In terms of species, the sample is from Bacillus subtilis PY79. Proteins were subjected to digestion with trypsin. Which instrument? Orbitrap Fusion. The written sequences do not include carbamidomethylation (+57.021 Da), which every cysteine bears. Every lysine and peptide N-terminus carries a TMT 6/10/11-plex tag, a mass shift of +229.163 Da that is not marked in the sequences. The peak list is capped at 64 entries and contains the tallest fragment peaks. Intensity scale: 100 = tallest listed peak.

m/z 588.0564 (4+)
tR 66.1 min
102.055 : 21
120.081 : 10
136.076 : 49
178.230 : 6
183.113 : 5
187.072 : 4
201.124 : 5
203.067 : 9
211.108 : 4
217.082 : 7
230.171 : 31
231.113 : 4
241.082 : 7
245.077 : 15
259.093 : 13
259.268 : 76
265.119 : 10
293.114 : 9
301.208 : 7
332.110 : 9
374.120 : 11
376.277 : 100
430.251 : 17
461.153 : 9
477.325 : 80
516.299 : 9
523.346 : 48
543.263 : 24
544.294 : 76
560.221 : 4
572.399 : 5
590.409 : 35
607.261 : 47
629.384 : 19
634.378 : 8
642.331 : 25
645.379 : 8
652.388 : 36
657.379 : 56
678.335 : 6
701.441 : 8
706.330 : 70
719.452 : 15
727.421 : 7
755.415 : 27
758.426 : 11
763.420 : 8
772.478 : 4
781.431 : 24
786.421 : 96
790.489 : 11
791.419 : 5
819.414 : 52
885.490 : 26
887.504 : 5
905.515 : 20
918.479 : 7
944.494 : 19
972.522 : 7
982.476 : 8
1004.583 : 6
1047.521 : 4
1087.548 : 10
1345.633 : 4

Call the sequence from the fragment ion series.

The precursor at m/z 588.0564 with charge 4+ has a neutral mass of 2348.196 Da.

y series, C-terminal residue first, counted from water plus a proton (19.018):
y1 376.277: +357.259 = K(+229.16)
y2 477.325: +101.048 = T
y3 590.409: +113.084 = L/I
y4 719.452: +129.043 = E
y5 790.489: +71.037 = A
y6 905.515: +115.026 = D
y7 1004.583: +99.068 = V
End of the y ladder to MH+: 1344.62 = a stretch of undetermined residues

b ions read from the N-terminal end; the starting point is a proton (1.007):
b1 301.208: +300.201 = A with the terminal +229.16
b2 430.251: +129.043 = E
b3 544.294: +114.043 = N
b4 657.379: +113.085 = L/I
b5 786.421: +129.042 = E
b6 885.490: +99.069 = V
b7 972.522: +87.032 = S
b8 1087.548: +115.026 = D
b10 1345.633: +258.085 = a mass that would fit E + E

So far the sequence reads AENLEVSD[gap 258.085]VDAELTK, with masses in place of the unread parts. L = Leu or Ile.

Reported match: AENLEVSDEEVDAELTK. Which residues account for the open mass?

258.085 = EE (calculated 258.085)
Total: 2348.200 Da calculated, 2348.196 Da from the precursor.

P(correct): 99%
Matched peaks: 376.277 y1, 477.325 y2, 590.409 y3, 719.452 y4, 790.489 y5, 905.515 y6, 1004.583 y7, 301.208 b1, 430.251 b2, 544.294 b3, 657.379 b4, 786.421 b5, 885.490 b6, 972.522 b7, 1087.548 b8, 1345.633 b10, 572.399 y3-H2O, 701.441 y4-H2O, 772.478 y5-H2O, 887.504 y6-H2O, 516.299 a3, 629.384 a4, 758.426 a5, 187.072 int DA, 203.067 int SD, 217.082 int DE-CO, 241.082 int EE-H2O, 245.077 int DE, 259.093 int EE, 332.110 int SDE, 374.120 int DEE, 461.153 int SDEE, 102.055 imm E, 230.171 whole tag
Probable co-eluting peptide: M(ox)DDVIYEEFK (3+), giving 523.346 y2, 607.261 b3, 652.388 y3, 706.330 b4, 781.431 y4, 819.414 b5, 944.494 y5, 982.476 b6